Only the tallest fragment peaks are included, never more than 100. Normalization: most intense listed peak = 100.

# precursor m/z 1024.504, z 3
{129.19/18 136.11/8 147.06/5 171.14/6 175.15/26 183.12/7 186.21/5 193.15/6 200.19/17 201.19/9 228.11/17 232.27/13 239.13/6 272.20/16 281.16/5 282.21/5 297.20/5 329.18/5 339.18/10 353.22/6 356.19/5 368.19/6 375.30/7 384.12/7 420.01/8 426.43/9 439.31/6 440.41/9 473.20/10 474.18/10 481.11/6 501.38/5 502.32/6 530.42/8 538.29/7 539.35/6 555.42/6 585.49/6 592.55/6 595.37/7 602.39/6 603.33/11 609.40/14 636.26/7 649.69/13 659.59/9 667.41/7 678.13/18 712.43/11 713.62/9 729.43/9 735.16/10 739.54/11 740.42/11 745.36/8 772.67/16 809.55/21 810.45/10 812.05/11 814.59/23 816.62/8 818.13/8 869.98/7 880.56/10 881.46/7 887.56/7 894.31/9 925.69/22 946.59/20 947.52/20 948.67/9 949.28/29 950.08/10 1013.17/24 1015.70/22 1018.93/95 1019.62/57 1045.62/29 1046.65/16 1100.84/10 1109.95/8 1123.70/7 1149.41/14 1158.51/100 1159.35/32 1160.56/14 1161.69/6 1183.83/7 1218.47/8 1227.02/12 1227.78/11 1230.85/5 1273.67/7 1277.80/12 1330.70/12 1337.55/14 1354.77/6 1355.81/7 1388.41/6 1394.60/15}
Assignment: QVAGYTHPTSGTIKFEGHDVHAEYASLR
Posterior probability: 99%
Modified residues: none
Elemental formula: C136H203N39O43
Monoisotopic mass: 3070.4897 Da
Matched intensity: 41%
Backbone bonds with an ion: 13 of 27
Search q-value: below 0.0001
Neutral mass: 3070.490 Da
Fragment ions:
1158.51: y21++
1018.93: p-H2O+++
1045.62: y9
175.15: y1
1015.70: y18++
809.55: y7
946.59: y8
228.11: b2
200.19: a2
1046.65: y9 M+1
772.67: y21+++
609.40: y5
1227.02: y22++
740.42: b7-NH3 or y20+++
712.43: b14-H2O++
603.33: b6-NH3
339.18: b4-NH3
810.45: y7 M+1
729.43: a7
1109.95: y20++
136.11: imm(Y)
375.30: y3
502.32: b5-NH3
602.39: b6-H2O
1354.77: y12
356.19: b4
501.38: b5-H2O
282.21: b3-NH3
281.16: b3-H2O

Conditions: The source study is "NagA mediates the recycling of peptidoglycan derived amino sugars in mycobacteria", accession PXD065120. This one is from Mycolicibacterium smegmatis. Experimental condition: material: whole cells; medium: Middlebrook 7H9; time: mid-exponential phase (OD600 0.8); genotype: wild type. Protease for the digest: trypsin. Spectra were acquired on Orbitrap Fusion. Fragment masses are of low resolution, good to about 0.5 m/z.